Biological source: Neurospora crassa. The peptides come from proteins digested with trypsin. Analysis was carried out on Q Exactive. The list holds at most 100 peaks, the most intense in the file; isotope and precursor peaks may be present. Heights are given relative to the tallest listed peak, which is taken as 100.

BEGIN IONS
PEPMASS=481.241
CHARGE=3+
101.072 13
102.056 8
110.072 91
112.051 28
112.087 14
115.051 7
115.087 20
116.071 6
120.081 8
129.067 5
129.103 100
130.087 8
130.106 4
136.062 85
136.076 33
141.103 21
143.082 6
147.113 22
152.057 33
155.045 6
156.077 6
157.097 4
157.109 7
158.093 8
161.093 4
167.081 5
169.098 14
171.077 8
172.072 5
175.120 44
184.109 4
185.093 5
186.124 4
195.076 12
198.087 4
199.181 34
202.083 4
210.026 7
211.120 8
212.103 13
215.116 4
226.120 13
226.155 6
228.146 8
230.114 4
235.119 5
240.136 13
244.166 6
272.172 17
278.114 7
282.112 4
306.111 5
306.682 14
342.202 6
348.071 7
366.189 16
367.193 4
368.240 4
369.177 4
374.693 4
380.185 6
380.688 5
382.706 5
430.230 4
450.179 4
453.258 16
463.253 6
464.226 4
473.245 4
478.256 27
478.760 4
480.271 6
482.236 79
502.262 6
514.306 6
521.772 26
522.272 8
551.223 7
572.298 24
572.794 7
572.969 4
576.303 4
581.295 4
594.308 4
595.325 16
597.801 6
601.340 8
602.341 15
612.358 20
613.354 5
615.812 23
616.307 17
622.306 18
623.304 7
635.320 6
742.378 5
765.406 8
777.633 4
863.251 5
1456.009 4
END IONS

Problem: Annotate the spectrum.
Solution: 175.12 (y1+ +R), 272.17 (y2+ +P), 612.36 (y5+ +PSR), 306.68 (y5++), 342.20 (y6++ +A), 478.26 (y9++ +SNA), 521.77 (y10++ +S), 572.30 (y11++ +T), 615.81 (y12++ +S), 212.10 (b2+ +NP), 157.11 (y1-H2O+), 158.09 (y1-NH3+), 595.33 (y5-NH3+), 195.08 (b2-NH3+), 282.11 (b3-NH3+), 184.11 (a2+), 240.14 (internal AAP), 112.09 (Imm-R-NH3), 478.76 (y9++ isotope), 522.27 (y10++ isotope)

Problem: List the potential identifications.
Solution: NPSTSSNAAPSRPR 0.99